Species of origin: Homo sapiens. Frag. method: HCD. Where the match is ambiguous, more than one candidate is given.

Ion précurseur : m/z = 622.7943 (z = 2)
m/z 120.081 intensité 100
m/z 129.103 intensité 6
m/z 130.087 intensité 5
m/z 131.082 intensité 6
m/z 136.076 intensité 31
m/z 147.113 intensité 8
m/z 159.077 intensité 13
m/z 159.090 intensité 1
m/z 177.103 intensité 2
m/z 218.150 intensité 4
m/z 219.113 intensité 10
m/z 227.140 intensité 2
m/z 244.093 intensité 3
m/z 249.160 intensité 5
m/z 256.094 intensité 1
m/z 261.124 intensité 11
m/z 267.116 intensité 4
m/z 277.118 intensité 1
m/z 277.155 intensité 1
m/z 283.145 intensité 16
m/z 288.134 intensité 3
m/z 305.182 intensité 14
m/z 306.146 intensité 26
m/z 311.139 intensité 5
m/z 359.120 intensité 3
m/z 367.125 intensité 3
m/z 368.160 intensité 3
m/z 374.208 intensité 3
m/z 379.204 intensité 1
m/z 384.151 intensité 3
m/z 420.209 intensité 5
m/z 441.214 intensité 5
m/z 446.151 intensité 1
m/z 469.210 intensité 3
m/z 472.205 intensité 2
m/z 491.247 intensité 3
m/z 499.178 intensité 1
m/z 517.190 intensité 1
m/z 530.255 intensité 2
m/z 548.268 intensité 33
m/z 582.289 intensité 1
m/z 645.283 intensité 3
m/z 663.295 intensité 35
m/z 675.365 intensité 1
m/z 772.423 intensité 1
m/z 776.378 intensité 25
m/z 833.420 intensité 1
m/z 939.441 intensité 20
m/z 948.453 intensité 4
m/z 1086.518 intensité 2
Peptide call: TGFYLN(deam)GADSAK
Est. probability: 99%
Chemical formula: C55H81N13O20 | Error: +1.6 ppm | Backbone bonds with an ion: 10 of 11 | Source protein: Beta-2-glycoprotein 1 (APOH, P02749) | Position in protein: 112-123 | Protein's organism: Homo sapiens | Measured neutral mass: 1243.574 Da | Residues the ladder does not order: T1-G2
Peak assignments: 147.113 y1; 218.150 y2; 305.182 y3; 420.209 y4; 491.247 y5; 548.268 y6; 663.295 y7; 776.378 y8; 939.441 y9; 1086.518 y10; 159.077 b2; 306.146 b3; 469.210 b4; 582.289 b5; 129.103 y1-H2O; 130.087 y1-NH3; 530.255 y6-H2O; 645.283 y7-H2O; 288.134 b3-H2O; 131.082 a2; 441.214 a4; 244.093 internal-N(deam)GA; 249.160 internal-YL-CO; 277.155 internal-YL; 283.145 internal-FY-CO; 311.139 internal-FY; 359.120 internal-N(deam)GAD; 368.160 internal-GFY; 120.081 imm F; 136.076 imm Y